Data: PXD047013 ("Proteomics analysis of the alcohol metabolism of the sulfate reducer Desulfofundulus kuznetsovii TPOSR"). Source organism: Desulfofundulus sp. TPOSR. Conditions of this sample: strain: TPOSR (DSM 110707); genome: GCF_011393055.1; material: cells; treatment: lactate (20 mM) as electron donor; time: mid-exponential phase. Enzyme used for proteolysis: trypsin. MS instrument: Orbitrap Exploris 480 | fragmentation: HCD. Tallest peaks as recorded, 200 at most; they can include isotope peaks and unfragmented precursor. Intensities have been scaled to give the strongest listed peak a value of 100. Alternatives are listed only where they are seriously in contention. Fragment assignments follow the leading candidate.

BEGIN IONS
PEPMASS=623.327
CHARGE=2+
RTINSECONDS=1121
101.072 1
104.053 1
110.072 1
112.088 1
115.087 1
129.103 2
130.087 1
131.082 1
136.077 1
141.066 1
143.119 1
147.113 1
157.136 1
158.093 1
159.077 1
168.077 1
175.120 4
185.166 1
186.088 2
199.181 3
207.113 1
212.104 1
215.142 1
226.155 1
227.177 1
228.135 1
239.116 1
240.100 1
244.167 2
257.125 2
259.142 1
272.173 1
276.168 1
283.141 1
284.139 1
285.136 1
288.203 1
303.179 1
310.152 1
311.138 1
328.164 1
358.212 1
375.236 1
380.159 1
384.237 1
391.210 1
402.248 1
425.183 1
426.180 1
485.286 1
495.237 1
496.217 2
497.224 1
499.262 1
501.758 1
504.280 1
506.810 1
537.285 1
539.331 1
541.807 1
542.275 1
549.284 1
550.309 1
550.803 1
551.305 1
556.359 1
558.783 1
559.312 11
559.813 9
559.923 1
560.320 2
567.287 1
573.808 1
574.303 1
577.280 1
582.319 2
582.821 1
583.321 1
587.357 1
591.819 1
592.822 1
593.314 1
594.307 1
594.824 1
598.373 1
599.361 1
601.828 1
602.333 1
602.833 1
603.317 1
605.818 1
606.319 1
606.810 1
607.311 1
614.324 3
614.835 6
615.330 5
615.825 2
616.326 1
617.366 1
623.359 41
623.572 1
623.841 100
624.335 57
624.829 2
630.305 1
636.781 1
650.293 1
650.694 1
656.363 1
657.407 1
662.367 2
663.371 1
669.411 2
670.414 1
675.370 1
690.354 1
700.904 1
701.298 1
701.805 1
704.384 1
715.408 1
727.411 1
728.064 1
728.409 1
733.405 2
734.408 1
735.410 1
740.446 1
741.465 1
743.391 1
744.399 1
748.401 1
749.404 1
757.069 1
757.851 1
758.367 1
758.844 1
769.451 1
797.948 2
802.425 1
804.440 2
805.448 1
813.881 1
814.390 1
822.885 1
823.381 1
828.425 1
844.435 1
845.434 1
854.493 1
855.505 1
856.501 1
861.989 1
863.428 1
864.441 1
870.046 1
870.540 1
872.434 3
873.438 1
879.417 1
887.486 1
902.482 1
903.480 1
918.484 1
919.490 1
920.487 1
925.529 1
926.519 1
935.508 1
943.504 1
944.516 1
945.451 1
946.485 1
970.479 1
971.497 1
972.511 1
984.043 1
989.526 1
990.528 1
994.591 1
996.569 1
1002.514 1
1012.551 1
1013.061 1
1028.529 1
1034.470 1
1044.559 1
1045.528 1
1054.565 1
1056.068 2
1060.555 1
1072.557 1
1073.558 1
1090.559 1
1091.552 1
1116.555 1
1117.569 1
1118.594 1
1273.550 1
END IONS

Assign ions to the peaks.
175.120 y1, 288.203 y2, 549.284 y4, 662.367 y5, 733.405 y6, 804.440 y7, 918.484 y8, 989.526 y9, 1060.555 y10, 186.088 b2, 257.125 b3, 328.164 b4, 485.286 y4-CH4SO, 598.373 y5-CH4SO, 669.411 y6-CH4SO, 740.446 y7-CH4SO, 854.493 y8-CH4SO, 925.529 y9-CH4SO, 168.077 b2-H2O, 239.116 b3-H2O, 240.100 b3-NH3, 310.152 b4-H2O, 311.138 b4-NH3, 425.183 b5-NH3, 495.237 b6-H2O, 496.217 b6-NH3, 101.072 a1, 158.093 a2, 614.324 precursor-H2O++, 104.053 immonium M, 112.088 immonium R-NH3, 497.224 b6-NH3 isotope, 663.371 y5 isotope, 670.414 y6-CH4SO isotope, 734.408 y6 isotope, 735.410 y6 2nd isotope, 805.448 y7 isotope, 919.490 y8 isotope, 920.487 y8 2nd isotope, 990.528 y9 isotope

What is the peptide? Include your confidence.
1. QGAANAALNM[Oxidation]IR | 0.99

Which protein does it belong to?
Putative competence-damage inducible protein (cinA, A0A1M6B8G2, Desulfofundulus thermosubterraneus), residues 471 to 482.

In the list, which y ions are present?
y1, y2, y4, y5, y6, y7, y8, y9 and y10.

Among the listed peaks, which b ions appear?
b2, b3 and b4.

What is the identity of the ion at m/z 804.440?
m/z: 804.440 | Ion: y7 | Description: the last 7 residues (AALNMIR), charge 1+